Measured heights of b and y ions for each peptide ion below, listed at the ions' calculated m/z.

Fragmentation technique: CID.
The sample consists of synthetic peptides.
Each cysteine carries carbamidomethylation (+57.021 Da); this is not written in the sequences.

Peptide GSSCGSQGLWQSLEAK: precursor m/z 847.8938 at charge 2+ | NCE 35
347.193 <13> y(3)
392.123 <3> b(4)
449.145 <2> b(5)
460.277 <10> y(4)
487.769 <1> y(8)++
516.280 <1> y(9)++
536.177 <6> b(6)
547.309 <48> y(5)
580.309 <2> y(10)++
652.336 <5> y(12)++
664.236 <12> b(7)
675.367 <45> y(6)
721.257 <6> b(8)
732.351 <42> y(13)++
775.867 <31> y(14)++
819.383 <72> y(15)++
834.341 <18> b(9)
861.446 <84> y(7)
974.531 <19> y(8)
1020.420 <13> b(10)
1031.552 <100> y(9)
1148.479 <20> b(11)
1159.611 <26> y(10)
1235.511 <10> b(12)
1246.643 <19> y(11)
1303.664 <28> y(12)
1348.595 <17> b(13)
1477.638 <21> b(14)
1548.675 <15> b(15)

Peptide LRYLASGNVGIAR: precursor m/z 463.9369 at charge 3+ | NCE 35
175.119 <6> y(1)
246.156 <6> y(2)
258.169 <4> y(5)++
352.708 <8> b(6)++
359.240 <17> y(3)
387.217 <8> y(8)++
416.262 <94> y(4)
433.256 <4> b(3)
438.240 <10> b(8)++
479.277 <38> y(10)++
487.775 <42> b(9)++
515.330 <12> y(5)
516.285 <23> b(10)++
546.340 <2> b(4)
560.809 <4> y(11)++
572.827 <15> b(11)++
608.346 <2> b(12)++
617.377 <2> b(5)
629.373 <4> y(6)
638.860 <100> y(12)++
875.473 <8> b(8)

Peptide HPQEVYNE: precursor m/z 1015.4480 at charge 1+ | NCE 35
363.178 <1> b(3)
425.167 <2> y(3)
492.220 <6> b(4)
524.235 <10> y(4)
591.289 <18> b(5)
653.278 <3> y(5)
754.352 <20> b(6)
781.336 <53> y(6)
868.395 <18> b(7)
878.389 <100> y(7)

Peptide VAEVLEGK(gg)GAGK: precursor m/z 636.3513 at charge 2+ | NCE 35
204.134 <8> y(2)
275.171 <6> y(3)
300.155 <41> b(3)
332.193 <39> y(4)
380.701 <3> y(7)++
399.224 <21> b(4)
437.243 <5> y(8)++
486.777 <8> y(9)++
499.269 <2> b(9)++
512.308 <18> b(5)
551.299 <39> y(10)++
574.331 <16> y(5)
586.817 <22> y(11)++
631.352 <9> y(6)
641.350 <6> b(6)
698.372 <6> b(7)
760.395 <97> y(7)
873.479 <100> y(8)
940.510 <24> b(8)
972.547 <30> y(9)
997.531 <6> b(9)
1068.568 <20> b(10)
1101.590 <10> y(10)
1125.590 <9> b(11)

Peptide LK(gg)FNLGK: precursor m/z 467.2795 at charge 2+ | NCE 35
147.113 <3> y(1)
317.218 <9> y(3)
356.229 <18> b(2)
410.737 <28> y(6)++
431.261 <10> y(4)
503.298 <7> b(3)
578.330 <100> y(5)
617.341 <6> b(4)
730.425 <12> b(5)
787.446 <8> b(6)
820.468 <14> y(6)

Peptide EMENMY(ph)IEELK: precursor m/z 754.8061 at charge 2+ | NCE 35
260.197 <6> y(2)
261.090 <6> b(2)
316.187 <2> y(5)++
389.239 <12> y(3)
390.133 <10> b(3)
437.702 <5> y(6)++
503.222 <10> y(7)++
504.176 <8> b(4)
518.282 <27> y(4)
560.243 <15> y(8)++
624.765 <31> y(9)++
631.366 <51> y(5)
635.216 <10> b(5)
690.285 <34> y(10)++
874.396 <100> y(6)
878.246 <7> b(6)
991.330 <3> b(7)
1005.436 <29> y(7)
1119.479 <20> y(8)
1120.373 <13> b(8)
1248.522 <10> y(9)
1249.415 <7> b(9)
1362.499 <7> b(10)
1379.562 <3> y(10)

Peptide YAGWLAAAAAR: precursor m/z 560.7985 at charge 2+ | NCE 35
175.119 <3> y(1)
235.108 <12> b(2)
246.156 <6> y(2)
292.129 <7> b(3)
317.193 <15> y(3)
388.230 <24> y(4)
415.238 <2> y(8)++
443.748 <4> y(9)++
459.267 <41> y(5)
478.208 <38> b(4)
479.267 <11> y(10)++
530.305 <92> y(6)
591.293 <38> b(5)
643.389 <100> y(7)
662.330 <23> b(6)
733.367 <13> b(7)
804.404 <12> b(8)
829.468 <9> y(8)
875.441 <9> b(9)
886.489 <55> y(9)
946.478 <4> b(10)
957.526 <4> y(10)

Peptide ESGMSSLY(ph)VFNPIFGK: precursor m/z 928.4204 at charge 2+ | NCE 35
351.203 <18> y(3)
405.144 <2> b(4)
464.287 <3> y(4)
492.176 <2> b(5)
561.340 <82> y(5)
579.208 <2> b(6)
639.320 <5> y(10)++
675.382 <58> y(6)
682.836 <3> y(11)++
692.292 <7> b(7)
726.352 <6> y(12)++
791.872 <4> y(13)++
820.383 <7> y(14)++
822.451 <54> y(7)
863.899 <5> y(15)++
921.519 <26> y(8)
935.322 <2> b(8)
1034.390 <15> b(9)
1164.549 <100> y(9)
1181.458 <20> b(10)
1277.633 <39> y(10)
1295.501 <28> b(11)
1364.665 <33> y(11)
1392.554 <2> b(12)
1451.697 <24> y(12)
1505.638 <8> b(13)
1652.707 <10> b(14)
1709.728 <2> b(15)

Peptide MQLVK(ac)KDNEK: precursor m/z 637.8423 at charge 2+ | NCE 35
260.106 <58> b(2)
276.155 <4> y(2)
373.190 <53> b(3)
390.198 <27> y(3)
402.217 <3> y(6)++
451.751 <5> y(7)++
472.259 <10> b(4)
500.268 <2> b(8)++
505.225 <39> y(4)
508.293 <58> y(8)++
564.790 <9> b(9)++
572.322 <18> y(9)++
633.320 <2> y(5)
642.364 <5> b(5)
770.459 <4> b(6)
803.426 <91> y(6)
885.486 <41> b(7)
902.494 <75> y(7)
999.529 <10> b(8)
1015.578 <100> y(8)
1128.572 <25> b(9)
1143.637 <3> y(9)

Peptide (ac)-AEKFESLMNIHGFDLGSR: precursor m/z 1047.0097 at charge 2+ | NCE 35
319.172 <3> y(3)
371.193 <4> b(3)
432.257 <51> y(4)
501.262 <3> y(9)++
518.261 <8> b(4)
547.283 <12> y(5)
647.304 <10> b(5)
671.827 <1> b(11)++
694.352 <10> y(6)
700.337 <2> b(12)++
723.862 <1> y(13)++
734.336 <8> b(6)
751.373 <75> y(7)
788.383 <1> y(14)++
831.385 <2> b(14)++
847.420 <6> b(7)
861.917 <6> y(15)++
888.432 <100> y(8)
916.438 <2> b(16)++
925.965 <26> y(16)++
959.954 <5> b(17)++
978.460 <5> b(8)
990.486 <11> y(17)++
1001.516 <26> y(9)
1092.503 <9> b(9)
1115.559 <40> y(10)
1205.587 <11> b(10)
1246.600 <45> y(11)
1342.646 <39> b(11)
1359.684 <14> y(12)
1399.667 <8> b(12)
1446.716 <27> y(13)
1546.736 <7> b(13)
1575.758 <14> y(14)
1661.763 <26> b(14)
1722.827 <10> y(15)
1774.847 <5> b(15)
1831.868 <1> b(16)
1918.900 <2> b(17)

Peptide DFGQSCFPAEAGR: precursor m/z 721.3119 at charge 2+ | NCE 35
232.140 <6> y(2)
263.103 <10> b(2)
303.178 <17> y(3)
320.124 <4> b(3)
432.220 <10> y(4)
448.183 <12> b(4)
454.208 <1> y(8)++
497.724 <2> y(9)++
503.257 <5> y(5)
535.215 <13> b(5)
561.753 <12> y(10)++
590.264 <27> y(11)++
600.310 <100> y(6)
663.798 <20> y(12)++
695.245 <20> b(6)
747.378 <46> y(7)
842.314 <42> b(7)
907.409 <40> y(8)
939.367 <2> b(8)
994.441 <74> y(9)
1010.404 <6> b(9)
1122.500 <5> y(10)
1139.446 <13> b(10)
1179.521 <5> y(11)
1210.483 <9> b(11)
1267.505 <5> b(12)

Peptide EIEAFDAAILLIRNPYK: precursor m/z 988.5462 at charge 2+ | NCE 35
310.176 <2> y(2)
372.177 <3> b(3)
407.229 <19> y(3)
443.214 <3> b(4)
508.816 <1> y(8)++
521.272 <17> y(4)
590.282 <4> b(5)
600.877 <3> y(10)++
636.395 <45> y(11)++
677.373 <87> y(5)
693.909 <9> y(12)++
705.309 <8> b(6)
728.414 <3> b(13)++
767.443 <16> y(13)++
776.346 <12> b(7)
785.435 <3> b(14)++
790.457 <74> y(6)
802.962 <53> y(14)++
833.962 <1> b(15)++
847.383 <28> b(8)
867.483 <30> y(15)++
903.541 <76> y(7)
915.493 <5> b(16)++
924.025 <13> y(16)++
960.467 <32> b(9)
1016.625 <100> y(8)
1073.551 <25> b(10)
1129.709 <49> y(9)
1186.635 <15> b(11)
1200.746 <34> y(10)
1271.783 <68> y(11)
1299.719 <5> b(12)
1386.810 <32> y(12)
1455.821 <33> b(13)
1533.879 <16> y(13)
1569.864 <38> b(14)
1604.916 <6> y(14)
1733.958 <3> y(15)
1829.980 <8> b(16)

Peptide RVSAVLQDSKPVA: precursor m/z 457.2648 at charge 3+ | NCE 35
257.161 <2> b(5)++
286.176 <15> y(3)
308.669 <4> y(6)++
313.703 <53> b(6)++
343.209 <4> b(3)
372.698 <58> y(7)++
377.732 <47> b(7)++
414.271 <23> y(4)
429.240 <40> y(8)++
435.246 <56> b(8)++
478.774 <12> y(9)++
501.303 <27> y(5)
513.314 <100> b(5)
514.293 <27> y(10)++
542.809 <40> b(10)++
591.336 <5> b(11)++
607.343 <2> y(12)++
616.330 <77> y(6)
626.398 <49> b(6)
640.870 <100> b(12)++
744.389 <25> y(7)
754.457 <6> b(7)
956.516 <2> b(9)